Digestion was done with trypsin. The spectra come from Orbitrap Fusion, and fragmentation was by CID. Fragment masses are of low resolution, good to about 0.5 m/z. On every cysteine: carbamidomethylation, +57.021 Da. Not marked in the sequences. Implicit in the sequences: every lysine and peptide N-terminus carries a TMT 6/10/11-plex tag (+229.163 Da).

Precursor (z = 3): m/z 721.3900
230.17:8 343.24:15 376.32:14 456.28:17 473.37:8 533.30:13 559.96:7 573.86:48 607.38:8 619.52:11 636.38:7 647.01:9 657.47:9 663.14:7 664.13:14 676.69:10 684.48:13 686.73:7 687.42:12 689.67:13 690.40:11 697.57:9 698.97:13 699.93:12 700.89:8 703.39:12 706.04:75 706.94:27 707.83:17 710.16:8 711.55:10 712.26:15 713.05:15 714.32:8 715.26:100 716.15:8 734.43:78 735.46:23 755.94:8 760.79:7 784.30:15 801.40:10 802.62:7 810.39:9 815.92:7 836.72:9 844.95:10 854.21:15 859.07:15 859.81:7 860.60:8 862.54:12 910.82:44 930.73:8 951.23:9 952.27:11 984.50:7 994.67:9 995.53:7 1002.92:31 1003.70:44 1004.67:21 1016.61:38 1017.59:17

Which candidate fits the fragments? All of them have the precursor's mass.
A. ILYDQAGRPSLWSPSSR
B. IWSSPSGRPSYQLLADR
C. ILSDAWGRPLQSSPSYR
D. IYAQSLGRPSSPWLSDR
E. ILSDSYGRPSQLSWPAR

A - ILYDQAGRPSLWSPSSR. The counts of b and y ions that match are 15 for A, 6 for B, 6 for C, 7 for D and 6 for E.

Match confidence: confident, 99%
Explained peaks: y5 = 533.30, y9 = 1016.61, y15 2+ = 854.21, y16 2+ = 910.82, b1 = 343.24, b2 = 456.28, b3 = 619.52, b4 = 734.43, b5 = 862.54, b8 2+ = 573.86, b12 2+ = 815.92, b13 2+ = 859.07, b15 2+ = 951.23, b16 2+ = 994.67, y13-H2O 2+ = 706.04, b4 iso1 = 735.46, y9 iso1 = 1017.59